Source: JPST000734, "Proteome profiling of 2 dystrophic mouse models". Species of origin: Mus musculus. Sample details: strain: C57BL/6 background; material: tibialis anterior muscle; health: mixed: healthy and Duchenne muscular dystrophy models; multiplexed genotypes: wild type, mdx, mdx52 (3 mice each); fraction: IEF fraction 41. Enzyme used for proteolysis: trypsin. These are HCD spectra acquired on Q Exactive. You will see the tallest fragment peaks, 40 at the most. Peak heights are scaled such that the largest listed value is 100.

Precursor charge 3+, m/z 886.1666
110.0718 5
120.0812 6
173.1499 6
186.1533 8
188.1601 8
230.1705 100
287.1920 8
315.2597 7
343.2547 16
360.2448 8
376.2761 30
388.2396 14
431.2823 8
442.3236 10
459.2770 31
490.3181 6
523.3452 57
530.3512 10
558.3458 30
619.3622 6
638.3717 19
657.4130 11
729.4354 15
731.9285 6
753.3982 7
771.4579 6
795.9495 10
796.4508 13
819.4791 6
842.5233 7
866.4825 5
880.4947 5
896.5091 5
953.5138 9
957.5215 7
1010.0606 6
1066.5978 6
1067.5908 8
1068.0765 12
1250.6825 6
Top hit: [TMT6plex]-GTAVVNGEFK[TMT6plex]ELSLDDFK[TMT6plex]
Assignment confidence: near certain
Chemical formula: C112[13C]12H197N24[15N]3O36
Monoisotopic mass: 2655.4728 Da
Precursor error: +1.9 ppm
Intensity explained: 75%
Bond coverage: 14 of 17
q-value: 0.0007
Stretches of unproven order: G7-E8, F9-E11
Peak identities:
* 120.0812 = imm(F)
* 230.1705 = whole tag
* 287.1920 = b1
* 360.2448 = a2
* 376.2761 = y1
* 388.2396 = b2
* 431.2823 = a3
* 459.2770 = b3
* 523.3452 = y2
* 530.3512 = a4
* 558.3458 = b4
* 638.3717 = y3
* 657.4130 = b5
* 753.3982 = y4
* 771.4579 = b6
* 795.9495 = b11^2
* 796.4508 = b11^2 13C
* 866.4825 = y5
* 880.4947 = parent-NH3^3
* 953.5138 = y6
* 957.5215 = b8
* 1010.0606 = b15^2
* 1066.5978 = y7